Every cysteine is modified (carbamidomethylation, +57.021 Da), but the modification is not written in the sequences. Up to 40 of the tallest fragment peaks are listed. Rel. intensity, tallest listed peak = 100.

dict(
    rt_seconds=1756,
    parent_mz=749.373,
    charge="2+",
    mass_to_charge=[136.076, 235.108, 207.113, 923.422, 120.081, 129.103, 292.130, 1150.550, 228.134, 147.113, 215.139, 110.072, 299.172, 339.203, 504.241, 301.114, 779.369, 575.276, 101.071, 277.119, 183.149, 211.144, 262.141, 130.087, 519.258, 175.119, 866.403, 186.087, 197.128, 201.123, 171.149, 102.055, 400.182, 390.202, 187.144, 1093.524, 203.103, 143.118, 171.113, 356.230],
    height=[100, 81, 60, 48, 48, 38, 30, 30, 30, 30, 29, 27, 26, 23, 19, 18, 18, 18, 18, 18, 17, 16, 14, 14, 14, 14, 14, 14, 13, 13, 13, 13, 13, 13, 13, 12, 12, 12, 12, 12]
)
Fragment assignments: 147.113 y1+ +K, 390.202 y3+ +NE, 504.241 y4+ +N, 575.276 y5+ +A, 779.369 y7+ +GF, 866.403 y8+ +S, 923.422 y9+ +G, 1093.524 y11+ +GL, 1150.550 y12+ +G, 235.108 b2+ +YA, 129.103 y1-H2O+, 130.087 y1-NH3+, 207.113 a2+, 143.118 LG-CO internal, 171.113 LG internal, 186.087 AN internal, 228.134 LGG internal, 292.130 SGF internal, 299.172 ALGG internal, 102.055 imm E, 120.081 imm F, 136.076 imm Y
Assignment: YALGGLGSGFANNEK
Chance of being right: 99%
Alternative assignments: none close
Chemical formula: C66H100N18O22
Theoretical neutral mass: 1496.7260 Da
Bond coverage: 10 of 14
Source protein: Multifunctional protein URA2 (URA2, P07259)
Position in protein: 601-615
Taxon: Saccharomyces cerevisiae
Neutral mass: 1496.731 Da
Peptide ends: one end was not made by the enzyme
Stretches of unproven order: Y1-A2, G5-L6, G9-F10, N13-E14

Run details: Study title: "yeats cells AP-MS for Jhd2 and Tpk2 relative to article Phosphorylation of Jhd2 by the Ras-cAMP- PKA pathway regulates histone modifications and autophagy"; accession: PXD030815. The sample derives from Saccharomyces cerevisiae. Sample details: material: affinity-purified protein complexes from cell lysate; medium: YPD rich medium; time: grown to OD600 1.0; extract: anti-FLAG or IgG bead affinity purification, on-bead trypsin digest. Proteolysis: trypsin. The instrument was Q Exactive HF, and the fragmentation method was HCD.